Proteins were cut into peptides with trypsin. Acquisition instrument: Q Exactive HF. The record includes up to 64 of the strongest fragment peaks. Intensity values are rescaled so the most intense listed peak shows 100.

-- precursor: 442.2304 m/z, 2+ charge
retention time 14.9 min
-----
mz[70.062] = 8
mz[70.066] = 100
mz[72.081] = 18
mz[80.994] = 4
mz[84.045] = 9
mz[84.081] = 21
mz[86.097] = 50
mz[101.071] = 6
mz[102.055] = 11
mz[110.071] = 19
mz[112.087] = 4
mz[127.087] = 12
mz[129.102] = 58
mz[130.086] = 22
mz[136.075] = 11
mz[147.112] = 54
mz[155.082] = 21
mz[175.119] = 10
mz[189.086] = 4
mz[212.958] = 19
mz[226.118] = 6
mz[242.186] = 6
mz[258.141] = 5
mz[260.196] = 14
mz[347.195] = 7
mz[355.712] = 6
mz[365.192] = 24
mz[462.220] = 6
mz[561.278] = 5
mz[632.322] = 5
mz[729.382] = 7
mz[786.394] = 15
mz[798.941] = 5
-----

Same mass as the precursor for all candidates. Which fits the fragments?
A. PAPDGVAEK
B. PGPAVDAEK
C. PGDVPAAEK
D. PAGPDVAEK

Option B: PGPAVDAEK. Count the b and y ions that match: 3 for A, 9 for B, 7 for C and 5 for D.

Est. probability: 0.99
Fragment assignments:
- 70.066: imm(P)
- 72.081: imm(V)
- 84.045: imm(E-H2O)
- 84.081: imm(K-NH3)
- 102.055: imm(E)
- 127.087: a2+
- 129.102: y1-H2O+
- 130.086: y1-NH3+
- 147.112: y1+
- 155.082: b2+
- 226.118: internal-GPA
- 258.141: y2-H2O+
- 347.195: y3+
- 365.192: y7++
- 462.220: y4+
- 561.278: y5+
- 632.322: y6+
- 729.382: y7+
- 786.394: y8+